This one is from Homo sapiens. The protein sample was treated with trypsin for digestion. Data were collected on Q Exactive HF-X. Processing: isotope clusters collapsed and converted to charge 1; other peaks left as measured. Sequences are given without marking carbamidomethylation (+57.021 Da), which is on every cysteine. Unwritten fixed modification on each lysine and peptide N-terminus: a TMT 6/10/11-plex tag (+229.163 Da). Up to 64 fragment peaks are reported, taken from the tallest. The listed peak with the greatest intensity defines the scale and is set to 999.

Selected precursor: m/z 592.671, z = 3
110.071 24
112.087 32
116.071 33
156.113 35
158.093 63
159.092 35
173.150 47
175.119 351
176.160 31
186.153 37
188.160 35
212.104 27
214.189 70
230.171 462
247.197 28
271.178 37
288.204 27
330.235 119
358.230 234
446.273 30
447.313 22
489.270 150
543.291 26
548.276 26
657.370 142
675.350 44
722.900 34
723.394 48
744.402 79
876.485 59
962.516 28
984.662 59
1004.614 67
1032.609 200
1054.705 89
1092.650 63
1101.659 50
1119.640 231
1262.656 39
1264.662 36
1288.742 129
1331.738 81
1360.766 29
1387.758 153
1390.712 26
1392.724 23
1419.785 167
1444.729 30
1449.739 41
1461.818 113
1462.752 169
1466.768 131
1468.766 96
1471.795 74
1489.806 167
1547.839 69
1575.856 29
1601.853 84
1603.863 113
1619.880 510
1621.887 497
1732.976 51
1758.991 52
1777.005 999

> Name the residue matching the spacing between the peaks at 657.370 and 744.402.
Observed difference: 87.032. Matching residue: serine (S). Residue mass: 87.032.

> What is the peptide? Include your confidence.
* QMWKSPNGTIR	99%

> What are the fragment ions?
175.119 = y1 +R | 288.204 = y2 +I | 446.273 = y4 +GT | 657.370 = y6 +PN | 744.402 = y7 +S | 1101.659 = y8 +K | 358.230 = b1 +Q | 489.270 = b2 +M | 675.350 = b3 +W | 1032.609 = b4 +K | 1119.640 = b5 +S | 1387.758 = b8 +PNG | 158.093 = y1-NH3 | 271.178 = y2-NH3 | 543.291 = y5-NH3 | 330.235 = a1 | 1004.614 = a4 | 112.087 = immonium R-NH3 | 159.092 = immonium W | 230.171 = whole tag

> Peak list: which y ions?
y1, y2, y4, y6, y7 and y8.

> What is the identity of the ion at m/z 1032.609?
That's b4 at m/z 1032.609, in other words the first 4 residues (QMWK), charge 1+.

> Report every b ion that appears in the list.
b1, b2, b3, b4, b5 and b8.

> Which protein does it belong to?
Isocitrate dehydrogenase [NADP] cytoplasmic (IDH1, O75874), residues 90 to 100.